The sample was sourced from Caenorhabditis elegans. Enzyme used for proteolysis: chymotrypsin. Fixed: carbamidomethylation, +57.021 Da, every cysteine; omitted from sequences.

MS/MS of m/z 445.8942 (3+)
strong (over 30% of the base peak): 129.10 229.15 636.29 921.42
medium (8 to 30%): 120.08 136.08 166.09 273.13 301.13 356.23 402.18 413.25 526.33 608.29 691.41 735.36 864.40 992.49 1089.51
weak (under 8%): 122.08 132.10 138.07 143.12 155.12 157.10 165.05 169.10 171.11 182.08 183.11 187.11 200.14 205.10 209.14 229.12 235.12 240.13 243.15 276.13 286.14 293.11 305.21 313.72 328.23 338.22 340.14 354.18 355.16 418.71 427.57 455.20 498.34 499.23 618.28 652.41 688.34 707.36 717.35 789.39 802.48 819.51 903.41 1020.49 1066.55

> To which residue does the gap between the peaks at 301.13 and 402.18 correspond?
Subtraction gives 101.05, which matches the residue mass of threonine (T) (101.05).

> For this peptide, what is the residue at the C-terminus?
Leucine or isoleucine, i.e. L/I.

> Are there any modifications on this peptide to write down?
The answer is no.

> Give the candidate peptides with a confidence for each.
HYTPHVEGVSPL [99%]

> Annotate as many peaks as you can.
132.10 is y1, 229.15 is y2, 301.13 is b2, 402.18 is b3, 499.23 is b4, 636.29 is b5, 735.36 is b6, 864.40 is b7, 921.42 is b8, 1020.49 is b9, 618.28 is b5-H2O, 717.35 is b6-H2O, 903.41 is b8-H2O, 1089.51 is b10-H2O, 273.13 is a2, 608.29 is a5, 707.36 is a6, 992.49 is a9, 129.10 is internal GV-CO, 157.10 is internal GV, 169.10 is internal VS-H2O, 187.11 is internal VS, 229.12 is internal VE, 235.12 is internal PH, 286.14 is internal VEG, 136.08 is immonium Y

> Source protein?
Putative H/ACA ribonucleoprotein complex subunit 4 (dkc-1, O17919), residues 56 to 67.